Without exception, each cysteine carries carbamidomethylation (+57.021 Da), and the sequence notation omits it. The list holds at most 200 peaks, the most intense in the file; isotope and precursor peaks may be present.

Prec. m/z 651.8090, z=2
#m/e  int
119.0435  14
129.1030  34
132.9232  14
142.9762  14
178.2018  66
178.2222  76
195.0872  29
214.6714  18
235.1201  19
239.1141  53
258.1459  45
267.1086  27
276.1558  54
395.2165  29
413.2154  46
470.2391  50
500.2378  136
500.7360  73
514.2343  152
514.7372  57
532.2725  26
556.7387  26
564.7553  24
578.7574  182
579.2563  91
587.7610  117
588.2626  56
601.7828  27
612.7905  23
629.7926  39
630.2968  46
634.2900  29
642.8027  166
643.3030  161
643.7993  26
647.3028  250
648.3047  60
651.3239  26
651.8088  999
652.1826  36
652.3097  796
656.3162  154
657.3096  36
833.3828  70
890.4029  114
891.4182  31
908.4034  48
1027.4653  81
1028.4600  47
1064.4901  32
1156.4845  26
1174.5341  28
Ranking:
#1 THRHDWGHEK (near certain, 99%)
Explained intensity: 79%
Backbone bonds with an ion: 8 of 9
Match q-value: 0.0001
Protein's organism: Macaca mulatta
Measured neutral mass: 1301.603 Da
Order not shown by the fragments: T1-H2
Fragment annotation:
129.1030	y1-H2O+
195.0872	internal-GH
239.1141	b2+
258.1459	y2-H2O+
267.1086	internal-HE
276.1558	y2+
395.2165	b3+
413.2154	y3+
470.2391	y4+
514.2343	b8++
514.7372	b8++ M+1
532.2725	b4+
578.7574	b9++
579.2563	b9++ M+1
642.8027	p-H2O++
643.3030	p-H2O++ M+1
643.7993	p-H2O++ M+2
647.3028	b5+
648.3047	b5+ M+1
651.8088	p++
652.3097	p++ M+1
656.3162	y5+
833.3828	b6+
890.4029	b7+
908.4034	y7+
1027.4653	b8+
1028.4600	b8+ M+1

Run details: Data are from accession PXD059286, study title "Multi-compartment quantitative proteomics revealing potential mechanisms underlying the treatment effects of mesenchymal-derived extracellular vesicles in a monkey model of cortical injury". Source species: Macaca mulatta. Sample conditions: material: depleted plasma; health: cortical injury of primary motor cortex; time: 14 days after injury (before second infusion). Enzyme used for proteolysis: trypsin. Fragmentation by HCD; spectra measured on Orbitrap Fusion Lumos.